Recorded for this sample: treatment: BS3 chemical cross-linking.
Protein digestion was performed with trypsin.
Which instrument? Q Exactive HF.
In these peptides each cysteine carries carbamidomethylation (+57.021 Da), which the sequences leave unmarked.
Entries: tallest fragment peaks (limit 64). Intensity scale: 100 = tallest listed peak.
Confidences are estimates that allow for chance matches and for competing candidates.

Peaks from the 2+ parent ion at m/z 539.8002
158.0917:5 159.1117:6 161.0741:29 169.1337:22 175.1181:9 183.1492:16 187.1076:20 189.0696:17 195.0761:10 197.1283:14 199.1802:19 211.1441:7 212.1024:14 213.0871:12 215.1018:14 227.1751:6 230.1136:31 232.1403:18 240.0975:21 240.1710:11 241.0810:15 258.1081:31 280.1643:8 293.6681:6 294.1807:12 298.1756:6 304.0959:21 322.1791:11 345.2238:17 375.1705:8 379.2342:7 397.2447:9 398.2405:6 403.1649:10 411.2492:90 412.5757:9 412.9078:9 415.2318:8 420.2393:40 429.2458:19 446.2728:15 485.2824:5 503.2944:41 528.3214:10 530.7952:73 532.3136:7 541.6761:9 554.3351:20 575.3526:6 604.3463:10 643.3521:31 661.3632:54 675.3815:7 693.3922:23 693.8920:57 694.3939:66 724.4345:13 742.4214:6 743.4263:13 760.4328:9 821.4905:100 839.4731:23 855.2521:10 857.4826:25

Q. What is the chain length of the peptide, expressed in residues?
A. Its length is 9 residues.

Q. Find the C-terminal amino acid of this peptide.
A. K (lysine).

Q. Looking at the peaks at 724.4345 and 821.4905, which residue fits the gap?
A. The residue matching the gap of 97.0560 is proline (P), residue mass 97.0528.

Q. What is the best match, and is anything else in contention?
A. QEPGIFIFK
Reliability: 90%

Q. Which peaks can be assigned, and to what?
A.
821.4905  y7+
411.2492  y7++
530.7952  parent-H2O++
230.1136  a2+
258.1081  b2+
240.0975  b2-H2O+
554.3351  y4+
241.0810  b2-NH3+
724.4345  y6+
294.1807  y2+
415.2318  internal-PGIF
675.3815  internal-PGIFIF

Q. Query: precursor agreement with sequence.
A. Calculated m/z 539.8002 implies an error of 0.0 ppm.